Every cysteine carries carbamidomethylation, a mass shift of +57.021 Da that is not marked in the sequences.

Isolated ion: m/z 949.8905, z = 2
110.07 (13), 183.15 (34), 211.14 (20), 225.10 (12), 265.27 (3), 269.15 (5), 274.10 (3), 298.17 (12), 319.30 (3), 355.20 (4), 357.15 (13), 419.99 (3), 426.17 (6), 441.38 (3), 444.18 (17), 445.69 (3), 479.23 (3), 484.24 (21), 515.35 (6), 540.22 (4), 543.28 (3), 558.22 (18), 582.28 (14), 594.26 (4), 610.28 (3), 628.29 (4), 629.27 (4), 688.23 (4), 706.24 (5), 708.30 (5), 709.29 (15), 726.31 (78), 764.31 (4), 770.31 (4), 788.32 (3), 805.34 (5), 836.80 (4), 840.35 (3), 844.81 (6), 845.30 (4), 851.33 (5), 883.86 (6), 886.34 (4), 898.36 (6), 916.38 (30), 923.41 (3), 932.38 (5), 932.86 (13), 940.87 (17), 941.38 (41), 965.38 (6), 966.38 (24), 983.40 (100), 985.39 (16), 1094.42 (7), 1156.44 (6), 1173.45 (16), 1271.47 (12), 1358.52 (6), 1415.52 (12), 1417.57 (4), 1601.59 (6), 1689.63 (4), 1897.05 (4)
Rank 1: PLSGEGSCQPCPANSHSN
Confidence: 99%
Competing matches: -
Calculated mass: 1897.7683 Da | Precursor mass error: -1.0 ppm | Intensity explained: 83% | Cleavages seen: 16 of 17 | Source protein: Ephrin type-B receptor 4 (EPHB4, P54760) | Location: 278-295 | Measured neutral mass: 1897.766 Da | Order not fixed by the main ion series: P1-L2
Marked peaks:
y3: 357.15
y4: 444.18
y5: 558.22
y6: 629.27
y7: 726.31
y8: 886.34
y9: 983.40
y11: 1271.47
y12: 1358.52
y13: 1415.52
y15: 1601.59
y16^2: 844.81
b2: 211.14
b3: 298.17
b4: 355.20
b5: 484.24
b7: 628.29
b8: 788.32
b9: 916.38
b11: 1173.45
b16^2: 840.35
b17^2: 883.86
y4-18: 426.17
y5-18: 540.22
y7-18: 708.30
y7-17: 709.29
y9-18: 965.38
y9-17: 966.38
y10-17: 1094.42
b7-18: 610.28
b8-18: 770.31
b9-18: 898.36
b11-17: 1156.44
a2: 183.15
parent-18^2: 940.87
parent-17^2: 941.38
int. SH: 225.10
int. SGE: 274.10
int. PANSHS: 594.26
immonium H: 110.07

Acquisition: Derived from Homo sapiens. The fragmentation method was HCD.